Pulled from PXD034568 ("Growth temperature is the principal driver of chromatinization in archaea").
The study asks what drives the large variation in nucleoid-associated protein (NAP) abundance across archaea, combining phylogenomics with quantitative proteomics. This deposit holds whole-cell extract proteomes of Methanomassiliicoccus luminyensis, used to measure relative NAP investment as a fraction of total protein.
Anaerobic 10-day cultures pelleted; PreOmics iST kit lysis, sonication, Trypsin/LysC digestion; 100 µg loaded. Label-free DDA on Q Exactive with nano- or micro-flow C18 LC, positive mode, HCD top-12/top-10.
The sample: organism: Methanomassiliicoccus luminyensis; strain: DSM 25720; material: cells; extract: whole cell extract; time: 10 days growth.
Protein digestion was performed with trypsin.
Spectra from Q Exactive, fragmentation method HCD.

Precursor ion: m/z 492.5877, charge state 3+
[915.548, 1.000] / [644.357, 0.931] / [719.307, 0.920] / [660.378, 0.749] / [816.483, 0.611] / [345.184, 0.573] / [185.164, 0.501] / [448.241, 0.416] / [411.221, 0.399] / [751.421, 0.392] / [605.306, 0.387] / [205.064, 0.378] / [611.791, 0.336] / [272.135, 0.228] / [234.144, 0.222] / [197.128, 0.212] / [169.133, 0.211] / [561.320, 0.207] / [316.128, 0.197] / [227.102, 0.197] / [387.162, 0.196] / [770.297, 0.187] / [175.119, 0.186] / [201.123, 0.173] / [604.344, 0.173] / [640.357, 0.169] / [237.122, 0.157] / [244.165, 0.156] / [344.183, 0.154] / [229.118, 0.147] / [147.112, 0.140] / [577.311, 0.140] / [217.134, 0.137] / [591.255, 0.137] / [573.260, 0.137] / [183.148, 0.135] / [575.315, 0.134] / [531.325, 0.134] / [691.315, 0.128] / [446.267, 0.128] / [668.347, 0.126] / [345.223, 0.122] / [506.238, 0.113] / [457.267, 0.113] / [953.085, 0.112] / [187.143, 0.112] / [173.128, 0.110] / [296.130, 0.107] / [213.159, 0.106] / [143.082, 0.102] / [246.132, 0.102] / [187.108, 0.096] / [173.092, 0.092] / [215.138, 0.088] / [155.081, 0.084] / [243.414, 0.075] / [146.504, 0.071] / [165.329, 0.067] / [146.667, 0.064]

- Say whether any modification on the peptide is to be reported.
  Yes, it carries deamidation on N2.

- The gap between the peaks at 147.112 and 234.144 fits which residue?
  The spacing of 87.032 matches serine (S), whose residue mass is 87.032.

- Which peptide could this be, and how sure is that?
  RN[Deamidated]DFGQLPVVDSK - 98%

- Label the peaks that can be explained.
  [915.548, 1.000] [unknown] / [644.357, 0.931] [y6] / [719.307, 0.920] [b6] / [660.378, 0.749] [unknown] / [816.483, 0.611] [unknown] / [345.184, 0.573] [unknown] / [185.164, 0.501] [unknown] / [448.241, 0.416] [y4] / [411.221, 0.399] [internal PVVD] / [751.421, 0.392] [unknown] / [605.306, 0.387] [unknown] / [205.064, 0.378] [unknown] / [611.791, 0.336] [unknown] / [272.135, 0.228] [b2] / [234.144, 0.222] [y2] / [197.128, 0.212] [unknown] / [169.133, 0.211] [unknown] / [561.320, 0.207] [unknown] / [316.128, 0.197] [unknown] / [227.102, 0.197] [unknown] / [387.162, 0.196] [b3] / [770.297, 0.187] [unknown] / [175.119, 0.186] [unknown] / [201.123, 0.173] [unknown] / [604.344, 0.173] [unknown] / [640.357, 0.169] [unknown] / [237.122, 0.157] [unknown] / [244.165, 0.156] [unknown] / [344.183, 0.154] [unknown] / [229.118, 0.147] [unknown] / [147.112, 0.140] [y1] / [577.311, 0.140] [unknown] / [217.134, 0.137] [unknown] / [591.255, 0.137] [b5] / [573.260, 0.137] [unknown] / [183.148, 0.135] [unknown] / [575.315, 0.134] [unknown] / [531.325, 0.134] [unknown] / [691.315, 0.128] [a6] / [446.267, 0.128] [unknown] / [668.347, 0.126] [unknown] / [345.223, 0.122] [unknown] / [506.238, 0.113] [unknown] / [457.267, 0.113] [unknown] / [953.085, 0.112] [unknown] / [187.143, 0.112] [unknown] / [173.128, 0.110] [unknown] / [296.130, 0.107] [b5(2+)] / [213.159, 0.106] [unknown] / [143.082, 0.102] [unknown] / [246.132, 0.102] [unknown] / [187.108, 0.096] [unknown] / [173.092, 0.092] [unknown] / [215.138, 0.088] [unknown] / [155.081, 0.084] [unknown] / [243.414, 0.075] [unknown] / [146.504, 0.071] [unknown] / [165.329, 0.067] [unknown] / [146.667, 0.064] [unknown]

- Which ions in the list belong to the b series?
  b2, b3, b5 and b6.